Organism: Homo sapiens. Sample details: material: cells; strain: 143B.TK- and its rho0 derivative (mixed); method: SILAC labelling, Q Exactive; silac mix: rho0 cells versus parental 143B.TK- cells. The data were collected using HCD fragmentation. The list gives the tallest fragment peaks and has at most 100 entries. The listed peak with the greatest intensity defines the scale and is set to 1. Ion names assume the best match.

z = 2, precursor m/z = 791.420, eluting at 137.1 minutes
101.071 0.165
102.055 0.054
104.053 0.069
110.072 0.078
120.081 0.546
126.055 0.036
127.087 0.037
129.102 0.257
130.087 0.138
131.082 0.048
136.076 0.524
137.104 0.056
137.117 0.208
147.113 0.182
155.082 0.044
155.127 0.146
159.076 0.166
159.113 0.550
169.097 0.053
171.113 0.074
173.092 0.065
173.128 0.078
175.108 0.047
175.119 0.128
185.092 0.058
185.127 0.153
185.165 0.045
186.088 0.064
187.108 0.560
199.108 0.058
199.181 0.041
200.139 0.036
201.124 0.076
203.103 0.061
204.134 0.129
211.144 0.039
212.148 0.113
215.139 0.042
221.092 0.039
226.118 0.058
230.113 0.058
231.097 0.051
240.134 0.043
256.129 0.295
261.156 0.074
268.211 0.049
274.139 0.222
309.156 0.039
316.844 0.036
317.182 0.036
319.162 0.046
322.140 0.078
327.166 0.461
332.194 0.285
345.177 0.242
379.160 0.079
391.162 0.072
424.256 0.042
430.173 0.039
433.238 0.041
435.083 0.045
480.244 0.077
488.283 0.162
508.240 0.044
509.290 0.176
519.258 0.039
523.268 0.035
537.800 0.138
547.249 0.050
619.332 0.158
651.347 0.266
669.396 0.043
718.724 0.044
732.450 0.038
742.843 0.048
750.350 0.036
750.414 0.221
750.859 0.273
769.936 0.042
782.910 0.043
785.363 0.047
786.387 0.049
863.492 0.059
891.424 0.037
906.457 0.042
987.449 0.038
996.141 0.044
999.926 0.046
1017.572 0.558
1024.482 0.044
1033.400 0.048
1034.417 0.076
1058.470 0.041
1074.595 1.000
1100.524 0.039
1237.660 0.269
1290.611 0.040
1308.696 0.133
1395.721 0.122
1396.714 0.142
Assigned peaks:
- y1 +K, 147.113
- y2 +N, 261.156
- y3 +A, 332.194
- y5 +GV, 488.283
- y6 +Y, 651.347
- y7 +V, 750.414
- y8 +L, 863.492
- y10 +PG, 1017.572
- y10++, 509.290
- y11 +G, 1074.595
- y11++, 537.800
- y12 +Y, 1237.660
- y12++, 619.332
- y13 +A, 1308.696
- y14 +S, 1395.721
- b2 +SV, 187.108
- b3 +S, 274.139
- b4 +A, 345.177
- b5 +Y, 508.240
- y1-H2O, 129.102
- y1-NH3, 130.087
- b2-H2O, 169.097
- b3-H2O, 256.129
- b4-H2O, 327.166
- b6-H2O, 547.249
- a2, 159.113
- a4, 317.182
- a5, 480.244
- parent-NH3++, 782.910
- internal GP-CO, 127.087
- internal SA-CO, 131.082
- internal GP, 155.082
- internal SA, 159.076
- internal GL, 171.113
- internal AN, 186.088
- internal YG, 221.092
- internal SAY, 322.140
- internal SAYG, 379.160
- imm(Y), 136.076
- y14 M+1, 1396.714
Candidate: SVSAYGPGLVYGVANK
Confidence: 99%
Next best: none close
Monoisotopic mass: 1580.8199 Da; Share of listed intensity explained: 65%; Protein match: Filamin-B (FLNB, O75369); Position in protein: 1823-1838; Organism: Homo sapiens